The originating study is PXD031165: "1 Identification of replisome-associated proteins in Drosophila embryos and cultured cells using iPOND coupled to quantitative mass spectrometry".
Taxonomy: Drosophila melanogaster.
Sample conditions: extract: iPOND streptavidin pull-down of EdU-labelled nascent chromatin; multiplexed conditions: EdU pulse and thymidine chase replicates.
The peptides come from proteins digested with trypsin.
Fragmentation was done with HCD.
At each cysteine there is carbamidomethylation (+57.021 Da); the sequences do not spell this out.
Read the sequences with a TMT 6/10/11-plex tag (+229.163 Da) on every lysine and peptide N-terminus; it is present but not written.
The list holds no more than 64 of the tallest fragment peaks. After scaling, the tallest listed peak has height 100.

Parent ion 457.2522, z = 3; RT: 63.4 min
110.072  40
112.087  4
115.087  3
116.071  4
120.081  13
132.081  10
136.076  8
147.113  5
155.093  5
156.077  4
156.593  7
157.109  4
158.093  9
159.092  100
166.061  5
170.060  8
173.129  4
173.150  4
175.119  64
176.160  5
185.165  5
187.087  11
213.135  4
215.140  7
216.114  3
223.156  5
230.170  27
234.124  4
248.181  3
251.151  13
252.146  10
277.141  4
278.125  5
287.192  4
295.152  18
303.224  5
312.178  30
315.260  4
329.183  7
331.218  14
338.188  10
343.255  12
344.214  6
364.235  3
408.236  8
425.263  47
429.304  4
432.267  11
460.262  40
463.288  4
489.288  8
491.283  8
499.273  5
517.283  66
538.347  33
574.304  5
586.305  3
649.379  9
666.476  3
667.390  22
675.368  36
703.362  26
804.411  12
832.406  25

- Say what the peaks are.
  110.072 immonium H | 112.087 immonium R-NH3 | 156.593 y2²⁺ | 157.109 y1-H2O | 158.093 y1-NH3 | 159.092 immonium W | 175.119 y1 | 213.135 y3²⁺ | 223.156 int LH-CO | 230.170 intact tag | 251.151 int LH | 295.152 y2-NH3 | 303.224 a1 | 312.178 y2 | 331.218 b1 | 364.235 int ILH | 408.236 y3-NH3 | 425.263 y3 | 432.267 a2 | 460.262 b2 | 489.288 a3 | 499.273 b3-H2O | 517.283 b3 | 538.347 y4 | 649.379 y5-H2O | 667.390 y5 | 675.368 a4 | 703.362 b4 | 804.411 a5 | 832.406 b5

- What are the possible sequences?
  {"TEGWEILHR": "99%"}

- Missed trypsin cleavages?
  None were missed.

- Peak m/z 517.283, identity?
  m/z 517.283 is labelled b3, which refers to the first 3 residues (TEG), charge 1+.